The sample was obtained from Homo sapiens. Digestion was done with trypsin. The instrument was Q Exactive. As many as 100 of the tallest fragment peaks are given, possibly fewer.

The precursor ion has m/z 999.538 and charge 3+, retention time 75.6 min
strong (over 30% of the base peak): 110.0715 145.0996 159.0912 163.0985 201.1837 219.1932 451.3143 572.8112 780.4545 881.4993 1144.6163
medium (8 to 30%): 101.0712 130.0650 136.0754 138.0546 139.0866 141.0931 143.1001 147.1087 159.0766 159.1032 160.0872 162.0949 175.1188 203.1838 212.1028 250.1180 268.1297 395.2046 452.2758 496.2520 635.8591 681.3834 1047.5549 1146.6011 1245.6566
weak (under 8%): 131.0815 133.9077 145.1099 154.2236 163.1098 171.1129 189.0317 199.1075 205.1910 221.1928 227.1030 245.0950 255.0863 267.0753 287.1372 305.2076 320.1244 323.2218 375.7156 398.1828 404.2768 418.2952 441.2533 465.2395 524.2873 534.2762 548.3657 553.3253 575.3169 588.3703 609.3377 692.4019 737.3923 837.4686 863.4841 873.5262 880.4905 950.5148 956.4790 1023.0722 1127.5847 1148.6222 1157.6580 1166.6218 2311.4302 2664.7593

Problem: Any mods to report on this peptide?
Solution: Yes, the peptide carries an iTRAQ 8-plex tag on the N-terminus.

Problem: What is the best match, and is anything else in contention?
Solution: [iTRAQ8plex]-FTQVTPTSLSAQWTPPNVQLTGYR
Estimated confidence: 90%
Alternative assignments: nothing close

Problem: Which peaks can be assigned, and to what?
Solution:
101.07,immonium Q
131.08,internal-SA-CO
136.08,immonium Y
159.08,internal-SA
159.09,immonium W
171.11,internal-TP-CO
175.12,y1
199.11,internal-TP
212.10,internal-PN
287.14,internal-SAQ
395.20,y3
452.28,b1
496.25,y4
524.29,y9²⁺
553.33,b2
572.81,y10²⁺
609.34,y5
681.38,b3
737.39,y6
780.45,b4
863.48,b5-H2O
881.50,b5
950.51,y8
1047.55,y9
1127.58,y10-NH3
1144.62,y10
1148.62,b8-H2O
1166.62,b8
1245.66,y11

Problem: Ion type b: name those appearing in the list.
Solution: b1, b2, b3, b4, b5 and b8.

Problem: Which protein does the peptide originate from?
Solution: Fibronectin (FN1, P02751), residues 1821 to 1844.